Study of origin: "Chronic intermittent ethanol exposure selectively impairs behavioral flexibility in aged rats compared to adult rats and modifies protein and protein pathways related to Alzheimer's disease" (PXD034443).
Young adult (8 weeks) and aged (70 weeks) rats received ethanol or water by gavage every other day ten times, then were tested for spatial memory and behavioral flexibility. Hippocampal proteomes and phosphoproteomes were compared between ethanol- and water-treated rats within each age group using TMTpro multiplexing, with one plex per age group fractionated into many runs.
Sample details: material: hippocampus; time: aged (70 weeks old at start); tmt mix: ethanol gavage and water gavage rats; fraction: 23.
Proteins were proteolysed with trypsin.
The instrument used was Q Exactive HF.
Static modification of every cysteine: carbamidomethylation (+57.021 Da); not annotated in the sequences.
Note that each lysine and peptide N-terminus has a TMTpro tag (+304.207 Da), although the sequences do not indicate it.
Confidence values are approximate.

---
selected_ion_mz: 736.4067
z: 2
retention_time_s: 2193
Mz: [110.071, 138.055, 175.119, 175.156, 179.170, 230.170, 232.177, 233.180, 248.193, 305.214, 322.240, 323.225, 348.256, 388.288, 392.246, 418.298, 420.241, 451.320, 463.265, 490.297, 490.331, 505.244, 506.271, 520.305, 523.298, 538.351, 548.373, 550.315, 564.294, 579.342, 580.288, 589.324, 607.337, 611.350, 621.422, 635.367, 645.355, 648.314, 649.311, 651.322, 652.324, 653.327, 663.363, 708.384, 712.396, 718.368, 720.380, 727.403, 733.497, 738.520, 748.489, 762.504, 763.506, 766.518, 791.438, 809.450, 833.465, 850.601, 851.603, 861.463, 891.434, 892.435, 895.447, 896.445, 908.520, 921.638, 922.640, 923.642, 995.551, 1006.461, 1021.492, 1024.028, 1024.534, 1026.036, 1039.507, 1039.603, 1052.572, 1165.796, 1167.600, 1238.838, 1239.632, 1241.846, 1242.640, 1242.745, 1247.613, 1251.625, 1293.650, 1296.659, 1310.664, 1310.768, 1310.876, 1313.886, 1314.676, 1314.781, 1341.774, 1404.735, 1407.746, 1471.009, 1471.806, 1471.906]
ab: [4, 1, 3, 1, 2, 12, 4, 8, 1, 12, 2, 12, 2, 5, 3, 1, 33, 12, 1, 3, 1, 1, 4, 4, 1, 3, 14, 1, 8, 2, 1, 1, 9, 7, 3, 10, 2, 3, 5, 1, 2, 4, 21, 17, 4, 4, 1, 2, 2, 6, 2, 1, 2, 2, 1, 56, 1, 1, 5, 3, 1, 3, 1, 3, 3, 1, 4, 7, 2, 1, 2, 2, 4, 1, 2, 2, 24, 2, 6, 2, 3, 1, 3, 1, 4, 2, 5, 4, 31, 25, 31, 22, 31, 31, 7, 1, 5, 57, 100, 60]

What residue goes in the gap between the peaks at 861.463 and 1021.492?
The observed gap, 160.029, agrees with the residue mass of cysteine (C) with carbamidomethylation, 160.031.

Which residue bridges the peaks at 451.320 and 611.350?
Peak-to-peak difference 160.030; matches cysteine (C) with carbamidomethylation, residue mass 160.031.

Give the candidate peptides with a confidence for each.
N[Deamidated]GSVPTCK, very high

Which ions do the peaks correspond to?
- precursor+, 1471.81
- y4+, 809.45
- b1+, 420.24
- y7+, 1052.57
- b4+, 663.36
- intact tag, 305.21
- y1+, 451.32
- a4+, 635.37
- b3+, 564.29
- y2+, 611.35
- y3+, 712.40
- a1+, 392.25
- y5+, 908.52
- b6+, 861.46
- b4-H2O+, 645.36
- b7+, 1021.49
- precursor-H2O++, 727.40
- y6+, 995.55
- y4-H2O+, 791.44
- a6+, 833.47